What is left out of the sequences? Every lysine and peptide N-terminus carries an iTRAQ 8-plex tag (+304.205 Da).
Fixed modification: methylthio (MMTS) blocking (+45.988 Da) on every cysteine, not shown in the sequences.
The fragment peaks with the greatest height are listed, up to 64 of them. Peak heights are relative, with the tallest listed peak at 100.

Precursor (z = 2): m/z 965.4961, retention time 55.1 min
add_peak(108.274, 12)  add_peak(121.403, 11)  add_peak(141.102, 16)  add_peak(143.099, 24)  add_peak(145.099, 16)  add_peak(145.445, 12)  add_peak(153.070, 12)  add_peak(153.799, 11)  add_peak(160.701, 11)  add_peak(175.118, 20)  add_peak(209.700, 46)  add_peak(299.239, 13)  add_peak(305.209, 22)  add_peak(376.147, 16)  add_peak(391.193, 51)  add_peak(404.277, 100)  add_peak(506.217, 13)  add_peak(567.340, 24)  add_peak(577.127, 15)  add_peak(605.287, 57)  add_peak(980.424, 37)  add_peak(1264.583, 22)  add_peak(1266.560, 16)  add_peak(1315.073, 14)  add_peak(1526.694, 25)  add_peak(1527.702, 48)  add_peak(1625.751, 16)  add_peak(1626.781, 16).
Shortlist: {"VYVGNLPYDVDSER": "secure, 99%"}
PTMs: only the fixed ones
Formula: C79[13C]7H132N21[15N]O28
Calculated mass: 1928.9787 Da
Precursor error: -0.5 ppm
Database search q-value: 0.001
Matched peaks:
* 175.118 = y1
* 391.193 = y3
* 506.217 = y4
* 605.287 = y5
* 980.424 = y8
* 1264.583 = y11
* 1526.694 = y13
* 404.277 = b1
* 567.340 = b2
* 376.147 = PYD internal
* 305.209 = intact tag

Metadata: This one is from Triticum aestivum. Flag leaf protein extracted in SDS buffer, chloroform/methanol precipitated, trypsin digested, reduced/alkylated (TCEP/MMTS), iTRAQ 8-plex labelled and pooled; high-pH C18 fractionation into 12 fractions; nanoLC C18 on Q Exactive HF, data-dependent MS/MS. Conditions of this sample: strain: near-isogenic line pair qDSI.4B.1-8; material: flag leaf; time: 7 days after anthesis; fraction: 8. Digest: trypsin. Acquired on Q Exactive HF.